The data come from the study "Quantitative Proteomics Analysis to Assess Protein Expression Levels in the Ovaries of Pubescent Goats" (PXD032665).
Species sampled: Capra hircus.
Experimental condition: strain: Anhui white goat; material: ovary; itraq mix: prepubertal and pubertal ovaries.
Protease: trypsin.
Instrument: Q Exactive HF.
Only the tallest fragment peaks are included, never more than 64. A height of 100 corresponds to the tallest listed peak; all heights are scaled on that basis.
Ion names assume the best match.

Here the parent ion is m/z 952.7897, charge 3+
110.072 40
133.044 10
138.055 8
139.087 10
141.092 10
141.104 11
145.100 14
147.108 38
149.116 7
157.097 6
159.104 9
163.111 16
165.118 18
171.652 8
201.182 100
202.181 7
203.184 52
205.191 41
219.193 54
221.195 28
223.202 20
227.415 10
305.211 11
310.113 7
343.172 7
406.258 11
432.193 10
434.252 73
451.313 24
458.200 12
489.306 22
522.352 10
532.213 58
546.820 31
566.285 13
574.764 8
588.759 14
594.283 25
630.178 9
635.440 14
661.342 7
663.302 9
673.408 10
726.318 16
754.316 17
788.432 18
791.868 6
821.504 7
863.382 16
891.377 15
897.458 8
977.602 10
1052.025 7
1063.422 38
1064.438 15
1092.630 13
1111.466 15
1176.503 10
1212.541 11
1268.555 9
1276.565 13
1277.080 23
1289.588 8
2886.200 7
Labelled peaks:
451.313: y1
522.352: y2
635.440: y3
821.504: y5
977.602: y6
489.306: y6++
1092.630: y7
546.820: y7++
897.458: y13++
1052.025: y16++
434.252: b1
594.283: b2
754.316: b3
891.377: b4
1063.422: b6
532.213: b6++
1176.503: b7
588.759: b7++
1289.588: b8
1111.466: b16++
406.258: a1
566.285: a2
726.318: a3
863.382: a4
310.113: internal HGD
343.172: internal DRA
458.200: internal ADDR
110.072: immonium H
133.044: immonium C(cam)
305.211: intact tag
Candidate: [+304.2054]-EC[+57.0215]C[+57.0215]HGDLLEC[+57.0215]ADDRADLAK[+304.2054]
Est. probability: 0.99
Modified residues: an iTRAQ 8-plex tag on the N-terminus, carbamidomethylation on C2, carbamidomethylation on C3, carbamidomethylation on C10 and an iTRAQ 8-plex tag on K19; Calculated monoisotopic mass: 2855.3462 Da; Error: +0.4 ppm; Backbone bonds with an ion: 13 of 18; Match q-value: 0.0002; Measured neutral mass: 2855.347 Da; Residues whose order the peaks leave open: G5-D6, E9-D12, A15-D16